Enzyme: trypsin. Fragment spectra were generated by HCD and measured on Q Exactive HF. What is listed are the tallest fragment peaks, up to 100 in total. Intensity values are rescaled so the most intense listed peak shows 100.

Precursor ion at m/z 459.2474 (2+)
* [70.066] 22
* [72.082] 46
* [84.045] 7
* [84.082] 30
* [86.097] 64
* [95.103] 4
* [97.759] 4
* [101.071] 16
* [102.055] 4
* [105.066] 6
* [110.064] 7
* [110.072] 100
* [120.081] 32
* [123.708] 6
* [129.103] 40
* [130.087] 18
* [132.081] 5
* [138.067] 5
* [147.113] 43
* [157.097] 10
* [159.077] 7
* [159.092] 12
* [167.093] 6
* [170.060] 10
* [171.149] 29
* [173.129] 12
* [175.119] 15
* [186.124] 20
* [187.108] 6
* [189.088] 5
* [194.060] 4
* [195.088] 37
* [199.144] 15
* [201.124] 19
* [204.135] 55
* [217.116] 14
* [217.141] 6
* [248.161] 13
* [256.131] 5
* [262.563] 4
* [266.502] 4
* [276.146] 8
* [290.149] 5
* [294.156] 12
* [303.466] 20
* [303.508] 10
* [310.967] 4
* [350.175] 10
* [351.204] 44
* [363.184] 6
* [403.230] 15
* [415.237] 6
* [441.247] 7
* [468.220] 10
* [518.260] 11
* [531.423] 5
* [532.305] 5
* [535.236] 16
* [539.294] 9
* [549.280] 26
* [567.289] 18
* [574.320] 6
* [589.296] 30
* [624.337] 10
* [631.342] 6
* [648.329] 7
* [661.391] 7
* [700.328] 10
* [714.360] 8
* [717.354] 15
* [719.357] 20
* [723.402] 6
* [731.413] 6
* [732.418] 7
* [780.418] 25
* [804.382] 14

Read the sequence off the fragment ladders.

Precursor at m/z 459.2474 and 2+, hence neutral mass 916.480 Da.

y ladder, starting at 19.018 for water plus a proton, read from the C-terminus:
y1 147.113: +128.095 = K
y2 204.135: +57.022 = G
y3 351.204: +147.069 = F
y ion 624.337: +273.133 = an open gap
y ion 723.402: +99.065 = V
Beyond the last y ion, up to the whole peptide (MH+): 194.09 = a gap that could be G + H

The b-ion series, read from the N-terminus, with a start of 1.007 (one proton):
b2 195.088: +194.081 = a gap that could be G + H
b3 294.156: +99.068 = V
b5 468.220: +174.064 = a gap that could be A + C, or S + S
b6 567.289: +99.069 = V
b7 714.360: +147.071 = F
From the last b ion to the whole peptide (MH+ - H2O): 185.12 = a gap that could be G + K

Putting the steps together: <194.081>V<174.064>VFGK. This is not a full sequence.

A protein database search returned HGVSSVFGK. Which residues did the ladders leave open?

The gap of 194.081 is HG, calculated 194.080.
The gap of 174.064 is SS, calculated 174.064.
Its calculated mass is 916.477 Da, and the precursor gives 916.480.

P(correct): 99%
Peak identities: 110.072 = immonium H; 204.135 = y2; 72.082 = immonium V; 351.204 = y3; 147.113 = y1; 129.103 = y1-H2O; 195.088 = b2; 120.081 = immonium F; 84.082 = immonium K-NH3; 549.280 = b6-H2O; 186.124 = y2-H2O; 567.289 = b6; 130.087 = y1-NH3; 294.156 = b3; 624.337 = y6; 468.220 = b5; 157.097 = int. GV; 539.294 = a6; 276.146 = b3-H2O; 714.360 = b7; 187.108 = y2-NH3; 723.402 = y7; 167.093 = a2
Another precursor seems to contribute: LSQADIDR (2+, m/z 459.24): 175.119 = y1; 201.124 = b2; 290.149 = y2; 403.230 = y3; 518.260 = y4; 589.296 = y5; 717.354 = y6; 804.382 = y7